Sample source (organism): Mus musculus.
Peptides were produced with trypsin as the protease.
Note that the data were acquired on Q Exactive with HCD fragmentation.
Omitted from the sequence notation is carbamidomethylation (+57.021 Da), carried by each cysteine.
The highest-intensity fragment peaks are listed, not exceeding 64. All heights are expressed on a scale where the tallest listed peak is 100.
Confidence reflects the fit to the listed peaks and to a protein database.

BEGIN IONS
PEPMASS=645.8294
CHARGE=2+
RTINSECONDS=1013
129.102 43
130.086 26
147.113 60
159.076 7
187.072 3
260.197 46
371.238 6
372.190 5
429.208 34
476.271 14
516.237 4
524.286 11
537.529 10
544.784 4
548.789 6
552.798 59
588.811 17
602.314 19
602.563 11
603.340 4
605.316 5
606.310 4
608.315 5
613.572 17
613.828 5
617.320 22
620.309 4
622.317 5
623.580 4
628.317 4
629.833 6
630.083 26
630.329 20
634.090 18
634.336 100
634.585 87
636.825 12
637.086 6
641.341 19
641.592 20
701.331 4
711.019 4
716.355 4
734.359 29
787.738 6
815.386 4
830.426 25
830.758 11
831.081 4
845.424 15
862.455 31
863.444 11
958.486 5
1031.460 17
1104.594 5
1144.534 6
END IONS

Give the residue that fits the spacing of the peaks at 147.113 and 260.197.
A difference of 113.084 is observed; it matches leucine or isoleucine (L/I), residue mass 113.084.

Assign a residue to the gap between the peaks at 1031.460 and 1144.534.
The distance between the peaks is 113.074, which fits the residue mass of leucine or isoleucine (L/I), 113.084.

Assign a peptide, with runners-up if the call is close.
1) GEK(gg)KEESELK (firm)

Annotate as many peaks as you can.
129.102: y1-H2O, 130.086: y1-NH3, 147.113: y1, 159.076: a2, 187.072: b2, 260.197: y2, 371.238: int K(gg)K, 372.190: int EK(gg), 429.208: b3, 476.271: y4, 516.237: b8^2+, 552.798: y8^2+, 605.316: y5, 608.315: y9-H2O^2+, 617.320: y9^2+, 636.825: precursor-H2O^2+, 716.355: y6-H2O, 734.359: y6, 815.386: b6, 845.424: y7-NH3, 862.455: y7, 1031.460: b8, 1104.594: y8, 1144.534: b9

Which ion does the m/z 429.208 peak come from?
m/z 429.208 is due to b3, that is, the first 3 residues (GEK), charge 1+.